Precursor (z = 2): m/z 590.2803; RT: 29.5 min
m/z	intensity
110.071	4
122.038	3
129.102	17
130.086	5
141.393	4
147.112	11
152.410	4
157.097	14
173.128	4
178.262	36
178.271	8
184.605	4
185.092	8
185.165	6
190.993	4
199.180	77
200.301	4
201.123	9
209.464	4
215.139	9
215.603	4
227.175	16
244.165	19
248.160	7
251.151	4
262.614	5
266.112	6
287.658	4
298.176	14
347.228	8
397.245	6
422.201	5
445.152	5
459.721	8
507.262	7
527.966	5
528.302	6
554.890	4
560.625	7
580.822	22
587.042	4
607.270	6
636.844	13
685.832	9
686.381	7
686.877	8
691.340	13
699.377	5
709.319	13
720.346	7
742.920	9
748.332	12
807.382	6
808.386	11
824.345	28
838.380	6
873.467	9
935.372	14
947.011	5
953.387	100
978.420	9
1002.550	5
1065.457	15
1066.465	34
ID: IIEDSDC(cam)SIK, 99%
Modified residues: carbamidomethylation on C7
Calculated monoisotopic mass: 1178.5489 Da
Mass error: -2.4 ppm
Bonds covered: 7 of 9
Source protein: A kinase-anchoring proteins AKAP-5 and AKAP-12 calmodulin (CaM)-binding domain-containing protein (A0A8I5MYZ9)
Protein positions: 144-153
Labelled peaks:
110.071	4	?
122.038	3	?
129.102	17	y1-H2O
130.086	5	y1-NH3
141.393	4	?
147.112	11	y1
152.410	4	?
157.097	14	?
173.128	4	int(SI-CO)
178.262	36	?
178.271	8	?
184.605	4	?
185.092	8	?
185.165	6	?
190.993	4	?
199.180	77	a2
200.301	4	?
201.123	9	int(SI)
209.464	4	?
215.139	9	?
215.603	4	?
227.175	16	b2
244.165	19	?
248.160	7	?
251.151	4	?
262.614	5	?
266.112	6	?
287.658	4	?
298.176	14	?
347.228	8	y3
397.245	6	?
422.201	5	?
445.152	5	?
459.721	8	?
507.262	7	y4
527.966	5	?
528.302	6	?
554.890	4	?
560.625	7	?
580.822	22	?
587.042	4	?
607.270	6	?
636.844	13	?
685.832	9	?
686.381	7	?
686.877	8	?
691.340	13	?
699.377	5	?
709.319	13	y6
720.346	7	?
742.920	9	?
748.332	12	?
807.382	6	?
808.386	11	?
824.345	28	y7
838.380	6	?
873.467	9	?
935.372	14	y8-H2O
947.011	5	?
953.387	100	y8
978.420	9	?
1002.550	5	?
1065.457	15	?
1066.465	34	y9

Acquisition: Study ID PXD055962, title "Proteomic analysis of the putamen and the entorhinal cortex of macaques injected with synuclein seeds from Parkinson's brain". Baboons were injected in the striatum with small or large alpha-synuclein proteopathic seeds purified from Parkinson's disease brains to study prion-like spreading in primates. Proteomics of the putamen (local) and entorhinal cortex (distant) was performed to assess temporal and spatial responses to seed injection. Digestion protease: trypsin. Spectra from Orbitrap Fusion Lumos, fragmentation method HCD.